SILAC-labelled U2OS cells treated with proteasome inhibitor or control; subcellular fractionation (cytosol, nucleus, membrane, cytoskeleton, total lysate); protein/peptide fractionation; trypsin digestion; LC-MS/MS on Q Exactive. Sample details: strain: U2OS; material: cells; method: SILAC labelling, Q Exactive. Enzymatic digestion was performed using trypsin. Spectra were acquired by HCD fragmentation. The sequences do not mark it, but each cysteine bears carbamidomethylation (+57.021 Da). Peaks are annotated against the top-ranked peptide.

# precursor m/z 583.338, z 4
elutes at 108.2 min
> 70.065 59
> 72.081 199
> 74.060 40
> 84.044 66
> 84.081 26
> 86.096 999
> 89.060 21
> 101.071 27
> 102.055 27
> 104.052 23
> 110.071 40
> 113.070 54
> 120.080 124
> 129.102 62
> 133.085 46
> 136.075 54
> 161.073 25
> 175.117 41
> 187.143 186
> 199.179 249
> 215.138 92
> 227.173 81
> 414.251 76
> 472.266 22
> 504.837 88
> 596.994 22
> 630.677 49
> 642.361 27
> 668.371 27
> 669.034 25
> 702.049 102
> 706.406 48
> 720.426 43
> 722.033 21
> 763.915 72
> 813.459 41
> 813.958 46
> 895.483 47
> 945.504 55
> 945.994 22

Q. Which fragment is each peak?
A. y1 +R 175.117; y6²⁺ 414.251; y10²⁺ 642.361; y11²⁺ +K 706.406; y12²⁺ +D 763.915; y13²⁺ +V 813.459; y14³⁺ +Y 596.994; y15²⁺ +T 945.504; y15³⁺ 630.677; y16³⁺ +L 668.371; y17³⁺ +T 702.049; b2 +IL 227.173; a2 199.179; internal LT-CO 187.143; internal LT 215.138; immonium V 72.081; immonium T 74.060; immonium K-NH3 84.081; immonium L/I 86.096; immonium H 110.071; immonium F 120.080; immonium Y 136.075; y13²⁺ isotope 813.958

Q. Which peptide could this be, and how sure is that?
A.
#1 ILTLTYVDKLIDDVHRLFR: firm

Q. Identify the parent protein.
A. Signal recognition particle receptor subunit alpha (SRPRA, P08240), residues 73 to 91.

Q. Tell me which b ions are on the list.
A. b2.

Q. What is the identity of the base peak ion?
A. Ion immonium L/I is the peak at m/z 86.096: the immonium ion of leucine or isoleucine.